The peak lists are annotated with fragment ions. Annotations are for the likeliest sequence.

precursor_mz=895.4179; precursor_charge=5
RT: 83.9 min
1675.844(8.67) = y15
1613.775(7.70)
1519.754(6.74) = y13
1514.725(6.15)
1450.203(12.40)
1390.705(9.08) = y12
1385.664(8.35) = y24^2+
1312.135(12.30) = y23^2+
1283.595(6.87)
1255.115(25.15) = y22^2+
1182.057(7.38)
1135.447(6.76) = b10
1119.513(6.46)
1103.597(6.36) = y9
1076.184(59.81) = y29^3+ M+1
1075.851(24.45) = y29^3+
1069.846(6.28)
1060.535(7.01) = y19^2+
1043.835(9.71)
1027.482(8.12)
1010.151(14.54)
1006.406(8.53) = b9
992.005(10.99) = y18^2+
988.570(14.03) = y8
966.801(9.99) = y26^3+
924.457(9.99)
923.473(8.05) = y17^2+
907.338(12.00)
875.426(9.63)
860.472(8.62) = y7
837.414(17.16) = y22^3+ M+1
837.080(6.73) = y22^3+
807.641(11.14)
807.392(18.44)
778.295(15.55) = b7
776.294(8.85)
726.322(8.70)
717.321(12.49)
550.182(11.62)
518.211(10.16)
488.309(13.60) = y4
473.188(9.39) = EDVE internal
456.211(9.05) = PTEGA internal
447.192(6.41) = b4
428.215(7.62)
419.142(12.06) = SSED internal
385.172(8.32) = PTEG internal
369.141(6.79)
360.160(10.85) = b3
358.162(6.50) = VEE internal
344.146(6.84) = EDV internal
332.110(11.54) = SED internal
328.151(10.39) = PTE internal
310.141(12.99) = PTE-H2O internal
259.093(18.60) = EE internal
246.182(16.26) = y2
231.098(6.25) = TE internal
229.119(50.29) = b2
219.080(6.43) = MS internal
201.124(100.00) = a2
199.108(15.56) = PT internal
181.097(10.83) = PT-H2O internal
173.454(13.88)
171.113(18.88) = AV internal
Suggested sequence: DIMSSEDVEEIPTEGAFNPEYHHAVGVEASEDKKEDEIVK, 0.99
PTMs: none
Calculated monoisotopic mass: 4472.0489 Da
Mass error: +0.9 ppm
Matched intensity: 74%
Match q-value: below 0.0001
Protein: Protein GrpE (grpE, D5RES1)
Position in protein: 139-178
Protein's organism: Fusobacterium nucleatum
Neutral mass: 4472.053 Da
Residues the ladder does not order: D1-I2, S5-D7, V8-E9, P12-E14, G15-A16, P19-Y21, A24-V25, G26-V27, A29-E31, K34-D36, E37-I38, V39-K40

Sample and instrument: The sample was obtained from Fusobacterium nucleatum subsp. nucleatum ATCC 23726. Experimental condition: strain: ATCC 23726; material: cells; genome: NZ_CP028109.1. Digested with trypsin. The mass spectrometer used was Orbitrap Fusion, with HCD as the fragmentation method.